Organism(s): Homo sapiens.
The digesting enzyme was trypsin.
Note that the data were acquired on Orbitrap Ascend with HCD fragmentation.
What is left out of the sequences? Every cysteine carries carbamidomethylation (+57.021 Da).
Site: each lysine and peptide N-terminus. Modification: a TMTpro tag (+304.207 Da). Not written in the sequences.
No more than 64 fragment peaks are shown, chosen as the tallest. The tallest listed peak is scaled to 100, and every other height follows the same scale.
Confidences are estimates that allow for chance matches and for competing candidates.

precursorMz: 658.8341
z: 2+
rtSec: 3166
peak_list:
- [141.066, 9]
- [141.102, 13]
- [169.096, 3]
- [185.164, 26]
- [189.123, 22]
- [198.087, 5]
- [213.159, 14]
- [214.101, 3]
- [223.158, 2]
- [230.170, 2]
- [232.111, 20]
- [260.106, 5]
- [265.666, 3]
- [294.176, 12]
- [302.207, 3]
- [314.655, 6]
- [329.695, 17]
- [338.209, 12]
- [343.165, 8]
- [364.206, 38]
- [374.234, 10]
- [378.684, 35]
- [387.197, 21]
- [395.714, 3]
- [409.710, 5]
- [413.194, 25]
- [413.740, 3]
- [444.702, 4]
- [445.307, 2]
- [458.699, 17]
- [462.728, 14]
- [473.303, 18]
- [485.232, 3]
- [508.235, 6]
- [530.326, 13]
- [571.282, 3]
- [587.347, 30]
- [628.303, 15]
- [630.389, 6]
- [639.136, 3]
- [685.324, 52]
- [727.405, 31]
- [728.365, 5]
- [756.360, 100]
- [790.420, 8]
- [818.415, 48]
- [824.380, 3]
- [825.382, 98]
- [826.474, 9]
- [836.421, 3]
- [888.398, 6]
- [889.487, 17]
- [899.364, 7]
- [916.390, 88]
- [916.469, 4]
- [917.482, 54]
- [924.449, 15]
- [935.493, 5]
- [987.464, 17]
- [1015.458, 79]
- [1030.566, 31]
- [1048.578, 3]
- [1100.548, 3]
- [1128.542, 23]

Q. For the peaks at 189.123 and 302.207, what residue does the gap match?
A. The interval measures 113.084 and matches leucine or isoleucine (L/I), residue mass 113.084.

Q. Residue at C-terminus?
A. The residue is alanine (A).

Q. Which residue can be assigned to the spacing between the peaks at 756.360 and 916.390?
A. The gap amounts to 160.030; the matching residue is cysteine (C) with carbamidomethylation at residue mass 160.031.

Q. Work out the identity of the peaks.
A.
mz,ion
189.123,y2 +VA
302.207,y3 +L
571.282,b2 +S[Phospho]V
628.303,b3 +G
685.324,b4 +G
756.360,b5 +A
916.390,b6 +C
1015.458,b7 +V
1128.542,b8 +L
473.303,b2-H3PO4
530.326,b3-H3PO4
587.347,b4-H3PO4
818.415,b6-H3PO4
917.482,b7-H3PO4
1030.566,b8-H3PO4
728.365,a5
888.398,a6
987.464,a7
1100.548,a8
185.164,internal-VL-CO
213.159,internal-VL
232.111,internal-CV-CO
260.106,internal-CV

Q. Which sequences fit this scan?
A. S[Phospho]VGGACVLVA (almost certain)

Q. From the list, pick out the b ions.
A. b2, b3, b4, b5, b6, b7 and b8.

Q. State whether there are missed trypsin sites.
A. None were missed.